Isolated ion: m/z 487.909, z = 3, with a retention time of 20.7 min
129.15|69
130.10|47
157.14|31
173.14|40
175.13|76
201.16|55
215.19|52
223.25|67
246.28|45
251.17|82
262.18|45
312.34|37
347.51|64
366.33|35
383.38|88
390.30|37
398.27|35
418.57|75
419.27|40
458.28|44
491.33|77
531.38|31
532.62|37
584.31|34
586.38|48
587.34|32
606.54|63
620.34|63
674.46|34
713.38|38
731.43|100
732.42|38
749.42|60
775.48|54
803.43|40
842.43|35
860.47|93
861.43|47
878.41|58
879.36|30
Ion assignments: y1-H2O at 157.14, y1 at 175.13, a2 at 223.25, b2 at 251.17, y2 at 262.18, y3 at 390.30, b3 at 398.27, y4 at 491.33, b4 at 584.31, y9^2 at 606.54, y5 at 620.34, b5 at 713.38, y6 at 749.42, b6 at 842.43, y7 at 878.41, y7+i at 879.36
Possible peptides:
  HLFWEEETKSR - 0.99
PTMs: none
Bond coverage: 9 of 10
From protein: Protein LTV1 homolog (Ltv1, Q6NSQ7)
Observed mass: 1460.705 Da

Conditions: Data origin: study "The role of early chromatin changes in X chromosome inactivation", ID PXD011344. The sample originates from Mus musculus. Recorded for this sample: strain: TX1072 female embryonic stem cell line or derived clone; material: embryonic stem cell nuclear extract; extract: anti-FLAG immunoprecipitation, on-bead digest. The protease used was trypsin. Spectra from Orbitrap Fusion, fragmentation method HCD. Fragments were measured at unit resolution, so match them within 0.5 m/z.